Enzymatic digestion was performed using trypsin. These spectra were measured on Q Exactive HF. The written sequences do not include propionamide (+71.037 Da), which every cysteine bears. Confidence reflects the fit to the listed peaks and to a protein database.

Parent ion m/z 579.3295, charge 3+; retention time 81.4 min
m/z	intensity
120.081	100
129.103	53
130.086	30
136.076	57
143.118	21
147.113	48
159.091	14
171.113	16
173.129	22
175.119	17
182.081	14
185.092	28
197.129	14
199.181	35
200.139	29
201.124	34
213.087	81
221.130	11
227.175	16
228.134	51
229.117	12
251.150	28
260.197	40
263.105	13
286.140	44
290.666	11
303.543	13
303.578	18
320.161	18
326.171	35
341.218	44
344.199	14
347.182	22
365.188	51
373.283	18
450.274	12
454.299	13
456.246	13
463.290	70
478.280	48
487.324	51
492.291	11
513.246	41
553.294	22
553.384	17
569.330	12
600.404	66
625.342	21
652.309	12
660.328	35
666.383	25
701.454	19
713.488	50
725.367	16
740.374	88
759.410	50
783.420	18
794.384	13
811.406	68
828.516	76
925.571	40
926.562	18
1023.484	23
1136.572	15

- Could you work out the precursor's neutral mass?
  1734.967 Da [(m/z − 1.00728) × 3].

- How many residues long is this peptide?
  Number of residues: 15.

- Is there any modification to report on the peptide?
  No, none to report.

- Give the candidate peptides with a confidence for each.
  * NIHLFDAPDLINILK: confident, 99%

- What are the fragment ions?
  120.081 -> immonium F; 129.103 -> y1-H2O; 130.086 -> y1-NH3; 147.113 -> y1; 185.092 -> internal-PD-CO; 199.181 -> internal-LI-CO; 200.139 -> a2; 201.124 -> internal-DL-CO; 213.087 -> internal-PD; 227.175 -> internal-LI; 228.134 -> b2; 229.117 -> internal-DL; 251.150 -> internal-IH; 260.197 -> y2; 263.105 -> internal-FD; 326.171 -> internal-PDL; 341.218 -> internal-LIN; 347.182 -> b3-H2O; 365.188 -> b3; 373.283 -> y3; 454.299 -> internal-LINI; 456.246 -> internal-DLIN; 463.290 -> y8²⁺; 478.280 -> b4; 487.324 -> y4; 513.246 -> internal-HLFD; 553.294 -> internal-PDLIN; 600.404 -> y5; 625.342 -> b5; 666.383 -> internal-PDLINI; 713.488 -> y6; 740.374 -> b6; 794.384 -> b7-NH3; 811.406 -> b7; 828.516 -> y7; 925.571 -> y8; 1023.484 -> b9; 1136.572 -> b10

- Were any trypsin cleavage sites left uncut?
  Zero.

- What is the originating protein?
  FAST kinase domains 5 (FASTKD5, A0A3Q1MAU4), residues 247 to 261.

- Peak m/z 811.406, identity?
  What appears at m/z 811.406 is b7, namely the first 7 residues (NIHLFDA), charge 1+.

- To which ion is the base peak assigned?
  m/z 120.081 corresponds to immonium F, i.e. the immonium ion of phenylalanine.